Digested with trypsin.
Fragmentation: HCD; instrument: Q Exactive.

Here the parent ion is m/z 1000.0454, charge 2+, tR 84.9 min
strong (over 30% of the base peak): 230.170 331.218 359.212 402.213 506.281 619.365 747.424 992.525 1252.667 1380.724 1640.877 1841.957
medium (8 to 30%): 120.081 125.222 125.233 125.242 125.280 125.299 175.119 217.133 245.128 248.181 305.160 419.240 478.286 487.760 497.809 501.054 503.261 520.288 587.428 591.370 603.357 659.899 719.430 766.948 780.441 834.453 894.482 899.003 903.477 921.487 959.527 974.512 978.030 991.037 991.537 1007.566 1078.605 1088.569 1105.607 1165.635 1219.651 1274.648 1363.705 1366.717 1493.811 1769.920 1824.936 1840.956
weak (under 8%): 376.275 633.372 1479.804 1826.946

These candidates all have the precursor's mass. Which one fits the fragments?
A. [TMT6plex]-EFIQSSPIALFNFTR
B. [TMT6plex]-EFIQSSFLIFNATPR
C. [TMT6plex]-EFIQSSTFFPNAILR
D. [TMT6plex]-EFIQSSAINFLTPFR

D

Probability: 0.99
Fragment ions: 359.212 is b1, 506.281 is b2, 230.170 is whole tag, 619.365 is b3, 331.218 is a1, 992.525 is b7, 1380.724 is y12, 402.213 is y3-NH3, 1252.667 is y11, 1640.877 is y14, 747.424 is b4, 419.240 is y3, 478.286 is a2, 175.119 is y1, 1493.811 is y13, 921.487 is b6, 1105.607 is b8, 1219.651 is b9, 120.081 is Imm-F, 991.537 is precursor-NH3++, 1165.635 is y10, 834.453 is b5, 591.370 is a3, 520.288 is y4, 1366.717 is b10, 903.477 is b6-H2O, 1363.705 is y12-NH3, 894.482 is y7, 1078.605 is y9, 217.133 is int(PF-CO), 305.160 is y2-NH3, 503.261 is y4-NH3, 1007.566 is y8, 245.128 is int(PF), 974.512 is b7-H2O, 991.037 is precursor-H2O++, 780.441 is y6, 719.430 is a4, 633.372 is y5, 1479.804 is b11